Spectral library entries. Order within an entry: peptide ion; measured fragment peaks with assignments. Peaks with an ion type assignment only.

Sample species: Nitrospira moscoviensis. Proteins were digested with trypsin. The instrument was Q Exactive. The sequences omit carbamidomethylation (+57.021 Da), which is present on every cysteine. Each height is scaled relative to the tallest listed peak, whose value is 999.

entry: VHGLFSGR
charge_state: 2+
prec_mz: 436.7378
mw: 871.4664
masses: [636.341, 466.234, 387.202, 294.154, 237.133, 209.139, 195.088, 175.119, 158.092, 120.080, 110.071, 86.097, 72.081]
heights: [596, 96, 338, 105, 426, 150, 138, 215, 143, 94, 999, 213, 197]
ann: ["y6", "y4", "y7^2", "b3", "b2", "a2", "internal HG", "y1", "y1-17", "F immonium", "H immonium", "L/I immonium", "V immonium"]
Estimated probability: 99%

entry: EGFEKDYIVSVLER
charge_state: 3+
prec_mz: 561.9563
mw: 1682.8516
masses: [964.442, 869.368, 851.356, 702.412, 688.290, 603.342, 516.311, 417.243, 400.218, 304.162, 277.115, 244.129, 187.107, 175.118, 159.112, 158.091, 136.075, 120.080]
heights: [100, 162, 108, 540, 197, 999, 306, 359, 169, 107, 92, 96, 257, 481, 222, 124, 506, 311]
ann: ["b8-18", "b7", "b7-18", "y6", "b6-18", "y5", "y4", "y3", "y3-17", "y2", "internal FE", "internal KD", "internal VS", "y1", "internal VS-28", "y1-17", "Y immonium", "F immonium"]
Estimated probability: 99%